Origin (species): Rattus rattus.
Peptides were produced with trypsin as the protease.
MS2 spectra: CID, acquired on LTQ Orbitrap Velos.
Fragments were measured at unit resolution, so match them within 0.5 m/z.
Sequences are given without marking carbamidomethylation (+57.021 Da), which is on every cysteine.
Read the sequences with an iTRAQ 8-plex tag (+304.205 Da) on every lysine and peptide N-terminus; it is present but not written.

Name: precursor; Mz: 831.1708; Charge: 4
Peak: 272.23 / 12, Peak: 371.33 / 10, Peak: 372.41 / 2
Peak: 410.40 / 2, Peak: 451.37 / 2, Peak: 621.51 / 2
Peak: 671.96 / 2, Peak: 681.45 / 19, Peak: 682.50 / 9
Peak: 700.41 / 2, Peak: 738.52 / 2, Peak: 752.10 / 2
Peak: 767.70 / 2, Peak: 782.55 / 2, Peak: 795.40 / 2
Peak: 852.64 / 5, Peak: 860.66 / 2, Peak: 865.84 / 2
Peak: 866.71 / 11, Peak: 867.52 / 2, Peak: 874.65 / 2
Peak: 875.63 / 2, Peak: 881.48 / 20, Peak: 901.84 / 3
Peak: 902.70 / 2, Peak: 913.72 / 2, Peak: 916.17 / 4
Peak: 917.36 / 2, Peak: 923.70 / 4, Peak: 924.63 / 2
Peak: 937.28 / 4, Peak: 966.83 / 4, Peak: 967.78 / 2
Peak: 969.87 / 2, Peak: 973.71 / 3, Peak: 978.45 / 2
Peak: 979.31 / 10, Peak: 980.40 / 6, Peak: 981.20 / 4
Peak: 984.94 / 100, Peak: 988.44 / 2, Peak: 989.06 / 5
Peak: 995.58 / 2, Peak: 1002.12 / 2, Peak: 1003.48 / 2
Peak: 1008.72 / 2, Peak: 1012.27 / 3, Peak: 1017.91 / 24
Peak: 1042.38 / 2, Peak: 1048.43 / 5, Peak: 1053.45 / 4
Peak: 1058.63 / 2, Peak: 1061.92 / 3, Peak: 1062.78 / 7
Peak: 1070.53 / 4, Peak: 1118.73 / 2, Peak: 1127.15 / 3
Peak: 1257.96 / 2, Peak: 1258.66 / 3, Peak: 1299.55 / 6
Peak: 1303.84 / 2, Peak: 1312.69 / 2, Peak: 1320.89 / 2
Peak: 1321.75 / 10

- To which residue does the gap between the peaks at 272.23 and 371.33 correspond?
  A residue mass of 99.07, that of valine (V), matches the observed gap of 99.10.

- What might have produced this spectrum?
  AVYLGELSHDQDVVEYIM[+31.9898]NQPNVVPR
Estimated confidence: 90%

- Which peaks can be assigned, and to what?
  y2 272.23, y3 371.33, y3 iso1 372.41, y6 681.45, y6 iso1 682.50, b13^2 866.71, b14^2 916.17, y8 923.70, y8 iso1 924.63

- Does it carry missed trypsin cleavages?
  Zero missed sites.

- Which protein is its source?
  UDP-glucose:glycoprotein glucosyltransferase 1 (Uggt1, Q9JLA3, Rattus norvegicus), residues 669 to 694 (shared; other genes: 1).

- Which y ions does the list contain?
  y2, y3, y6 and y8.